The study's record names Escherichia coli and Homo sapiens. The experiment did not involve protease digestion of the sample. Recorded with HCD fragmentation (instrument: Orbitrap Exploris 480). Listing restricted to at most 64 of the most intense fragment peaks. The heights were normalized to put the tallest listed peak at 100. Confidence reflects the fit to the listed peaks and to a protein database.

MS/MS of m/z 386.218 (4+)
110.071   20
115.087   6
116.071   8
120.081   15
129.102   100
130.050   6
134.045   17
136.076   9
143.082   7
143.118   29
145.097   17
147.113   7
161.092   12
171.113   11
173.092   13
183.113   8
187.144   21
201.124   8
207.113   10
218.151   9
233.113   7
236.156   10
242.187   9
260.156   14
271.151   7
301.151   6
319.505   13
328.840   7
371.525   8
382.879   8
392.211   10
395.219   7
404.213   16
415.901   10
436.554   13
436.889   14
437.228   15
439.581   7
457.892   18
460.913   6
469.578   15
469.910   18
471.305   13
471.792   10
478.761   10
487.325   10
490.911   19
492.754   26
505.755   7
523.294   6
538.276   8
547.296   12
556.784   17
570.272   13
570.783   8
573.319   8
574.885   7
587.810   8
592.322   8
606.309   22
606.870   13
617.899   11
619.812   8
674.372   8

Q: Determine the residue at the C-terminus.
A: A = alanine.

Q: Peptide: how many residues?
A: A total of 15 residues.

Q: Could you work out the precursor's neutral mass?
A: 1540.843 Da, obtained as 4 × (m/z − 1.00728).

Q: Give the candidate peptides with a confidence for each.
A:
1. GGRYLKGDHAGVLKA (very strong, 99%)

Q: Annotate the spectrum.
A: y_2 (218.15), y_5 (487.33), b_3 (271.15), b_5 (547.30), b_9 2+ (492.75), b_9 3+ (328.84), b_11 2+ (556.78), b_11 3+ (371.53), b_12 2+ (606.31), y_2-NH3 (201.12), H immonium (110.07), Y immonium (136.08)

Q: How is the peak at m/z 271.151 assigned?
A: The peak at m/z 271.151 is b_3: the first 3 residues (GGR), charge 1+.

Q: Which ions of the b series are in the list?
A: b3, b5, b9, b11 and b12.

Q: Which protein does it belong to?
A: Fascin (FSCN1, Q16658, Homo sapiens), residues 466 to 480.

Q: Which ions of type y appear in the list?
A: y2 and y5.